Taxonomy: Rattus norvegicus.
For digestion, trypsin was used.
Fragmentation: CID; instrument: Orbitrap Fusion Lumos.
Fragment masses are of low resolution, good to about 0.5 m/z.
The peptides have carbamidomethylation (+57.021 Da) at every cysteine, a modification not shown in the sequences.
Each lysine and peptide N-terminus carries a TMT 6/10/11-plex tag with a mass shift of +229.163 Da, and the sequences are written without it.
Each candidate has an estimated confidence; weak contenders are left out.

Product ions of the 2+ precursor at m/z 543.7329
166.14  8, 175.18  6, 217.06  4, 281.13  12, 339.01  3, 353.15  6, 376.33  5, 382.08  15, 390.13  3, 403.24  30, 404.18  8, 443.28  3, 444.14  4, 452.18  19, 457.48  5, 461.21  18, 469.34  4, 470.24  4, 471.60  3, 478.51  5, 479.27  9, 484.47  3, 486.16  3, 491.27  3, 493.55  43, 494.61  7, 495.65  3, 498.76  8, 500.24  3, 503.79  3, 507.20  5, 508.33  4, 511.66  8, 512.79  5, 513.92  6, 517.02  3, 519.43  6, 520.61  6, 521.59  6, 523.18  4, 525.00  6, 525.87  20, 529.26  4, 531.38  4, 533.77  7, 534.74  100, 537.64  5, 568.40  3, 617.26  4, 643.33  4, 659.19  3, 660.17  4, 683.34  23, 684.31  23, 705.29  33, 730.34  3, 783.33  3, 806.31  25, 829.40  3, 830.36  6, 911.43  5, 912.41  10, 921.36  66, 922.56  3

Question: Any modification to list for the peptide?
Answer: None.

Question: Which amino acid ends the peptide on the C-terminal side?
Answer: Phenylalanine, F.

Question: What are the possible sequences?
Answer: CEGETDF
Match probability: 0.99

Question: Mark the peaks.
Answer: y1 at 166.14; y2 at 281.13; y3 at 382.08; b1 at 390.13; a2 at 491.27; precursor-H2O 2+ at 534.74; b4 at 705.29; b5 at 806.31; b6 at 921.36